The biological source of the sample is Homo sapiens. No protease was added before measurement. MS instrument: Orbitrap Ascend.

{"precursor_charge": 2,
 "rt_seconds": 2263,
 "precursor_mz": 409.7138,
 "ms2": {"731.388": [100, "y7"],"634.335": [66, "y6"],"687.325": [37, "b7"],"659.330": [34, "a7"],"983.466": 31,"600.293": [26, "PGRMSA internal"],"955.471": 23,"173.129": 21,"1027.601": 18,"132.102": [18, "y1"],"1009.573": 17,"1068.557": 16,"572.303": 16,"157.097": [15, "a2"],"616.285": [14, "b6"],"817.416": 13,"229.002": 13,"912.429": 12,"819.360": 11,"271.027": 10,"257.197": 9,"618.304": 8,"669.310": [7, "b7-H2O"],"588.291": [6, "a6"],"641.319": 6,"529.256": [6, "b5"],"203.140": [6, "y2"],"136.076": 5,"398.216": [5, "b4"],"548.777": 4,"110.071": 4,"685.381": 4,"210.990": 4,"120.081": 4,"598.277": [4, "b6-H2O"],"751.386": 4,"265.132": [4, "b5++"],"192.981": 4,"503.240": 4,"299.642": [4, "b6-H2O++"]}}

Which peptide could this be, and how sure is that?
#1 SPGRMSAL (confidence 99%)

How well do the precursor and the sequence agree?
Calc. m/z 409.7131, error +1.7 ppm.

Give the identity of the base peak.
The signal at m/z 731.388 is annotated y7: the last 7 residues (PGRMSAL), charge 1+.

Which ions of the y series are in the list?
y1, y2, y6 and y7.

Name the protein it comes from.
Solute carrier family 67 member A1 (SLC67A1, Q96BI1), residues 13 to 20.